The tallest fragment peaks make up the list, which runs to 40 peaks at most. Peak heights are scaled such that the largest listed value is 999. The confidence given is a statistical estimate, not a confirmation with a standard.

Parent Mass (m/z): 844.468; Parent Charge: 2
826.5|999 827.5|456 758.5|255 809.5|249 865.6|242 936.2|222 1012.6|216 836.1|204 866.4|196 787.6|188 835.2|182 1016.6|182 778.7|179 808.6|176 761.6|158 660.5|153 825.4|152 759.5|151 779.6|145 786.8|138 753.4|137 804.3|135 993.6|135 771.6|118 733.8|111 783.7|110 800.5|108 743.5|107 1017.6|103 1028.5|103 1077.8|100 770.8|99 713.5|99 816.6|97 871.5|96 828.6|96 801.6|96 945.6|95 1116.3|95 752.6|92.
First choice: SNISAAKAVADAIRTSL
ID confidence: high
Modified residues: none; Monoisotopic mass: 1686.9264 Da; Backbone bonds with an ion: 3 of 16; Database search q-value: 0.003; Protein: T-complex protein 1 subunit delta (CCT4, P50991); Protein positions: 36-52; Precursor neutral mass: 1686.921 Da; Residues whose order the peaks leave open: S1-K7, V9-D11, A12-L17
What each peak is: 660.5 y6; 945.6 y9; 1016.6 y10; 743.5 b8; 1028.5 b11; 825.4 b9-NH3; 1017.6 y10 M+1

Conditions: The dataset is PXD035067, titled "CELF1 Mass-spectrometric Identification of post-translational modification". The sample was obtained from Homo sapiens. The study asks how phosphorylation controls the stability of the RNA-binding protein CELF1 during epithelial-to-mesenchymal transition of breast epithelial cells. GFP-tagged CELF1 was expressed in MCF-10A cells treated with TGF-beta and the proteasome inhibitor MG-132, pulled down with GFP-trap, gel-purified and digested separately with trypsin or chymotrypsin to map post-translational modification sites. Sample details: strain: MCF-10A; material: cells, GFP-CELF1 immunoprecipitate gel band; genotype: overexpression of GFP-tagged wild-type CELF1; extract: chymotrypsin digest. The proteins were cleaved with chymotrypsin. These are CID spectra acquired on Orbitrap Fusion Lumos. Fragments were measured at unit resolution, so match them within 0.5 m/z.